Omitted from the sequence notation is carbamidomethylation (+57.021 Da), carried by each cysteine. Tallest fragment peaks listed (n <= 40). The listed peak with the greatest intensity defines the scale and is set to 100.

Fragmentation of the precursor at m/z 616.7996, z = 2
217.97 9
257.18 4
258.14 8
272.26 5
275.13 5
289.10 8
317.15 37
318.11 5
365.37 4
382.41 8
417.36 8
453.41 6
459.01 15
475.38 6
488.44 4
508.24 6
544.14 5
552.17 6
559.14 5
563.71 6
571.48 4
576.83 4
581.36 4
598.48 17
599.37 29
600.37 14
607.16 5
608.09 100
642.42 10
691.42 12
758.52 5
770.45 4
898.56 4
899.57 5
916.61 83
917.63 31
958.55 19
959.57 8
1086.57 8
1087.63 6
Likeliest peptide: CGVPKSEAEQK
How sure: confident
PTMs: only the fixed ones
Share of listed intensity explained: 70%
Cleavages seen: 6 of 10
From protein: RNA-binding protein 10 (Rbm10, Q99KG3)
Species: Mus musculus
Precursor neutral mass: 1231.585 Da
Stretches of unproven order: C1-G2, P4-K5, S6-E7, A8-E9
Fragment annotation: y2 275.13 | y4 475.38 | y6 691.42 | y8 916.61 | y8^2 459.01 | b2 217.97 | b3 317.15 | b7 758.52 | b9 958.55 | b10 1086.57 | y2-H2O 257.18 | y2-NH3 258.14 | y8-H2O 898.56 | y8-NH3 899.57 | a3 289.10 | prec-H2O^2 608.09 | y8 iso1 917.63 | b9 iso1 959.57 | b10 iso1 1087.63

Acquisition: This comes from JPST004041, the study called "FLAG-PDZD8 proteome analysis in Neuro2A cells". The sample under study is from Mus musculus. Recorded for this sample: strain: Neuro2A; material: cells; extract: anti-FLAG immunoprecipitate, SDS-PAGE. Digestion: trypsin. The measurements were made on LTQ Orbitrap. MS2 resolution: low (0.5 m/z tolerance).